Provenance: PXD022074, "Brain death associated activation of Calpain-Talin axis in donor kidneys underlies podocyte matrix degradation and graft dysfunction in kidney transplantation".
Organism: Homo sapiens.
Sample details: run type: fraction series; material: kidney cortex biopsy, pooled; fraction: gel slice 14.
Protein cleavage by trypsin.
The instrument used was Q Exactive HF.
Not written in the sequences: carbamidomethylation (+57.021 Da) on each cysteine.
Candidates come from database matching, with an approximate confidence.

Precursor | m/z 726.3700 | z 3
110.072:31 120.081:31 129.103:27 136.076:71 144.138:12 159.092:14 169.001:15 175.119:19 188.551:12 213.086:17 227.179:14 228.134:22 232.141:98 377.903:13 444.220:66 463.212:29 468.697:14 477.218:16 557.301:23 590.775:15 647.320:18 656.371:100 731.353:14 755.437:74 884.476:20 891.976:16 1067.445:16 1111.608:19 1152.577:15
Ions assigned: 175.119: y1 +R; 232.141: y2 +G; 444.220: y4 +PD; 557.301: y5 +L; 656.371: y6 +V; 755.437: y7 +V; 884.476: y8 +E; 1111.608: y10 +NL; 477.218: b8 2+; 590.775: b10 2+ +LN; 647.320: b11 2+ +L; 468.697: b8-NH3 2+; 213.086: internal PD; 228.134: internal LN; 136.076: imm(Y)
Assignment: YGTM[Oxidation]RDNVLNLEVVLPDGR
How sure: high, 99%
Not ruled out: none
Molecular formula: C93H153N27O31S
Monoisotopic mass: 2176.0947 Da
Explained intensity: 69%
Cleavages seen: 10 of 18
Organism: Homo sapiens
Stretches of unproven order: Y1-V8, P16-D17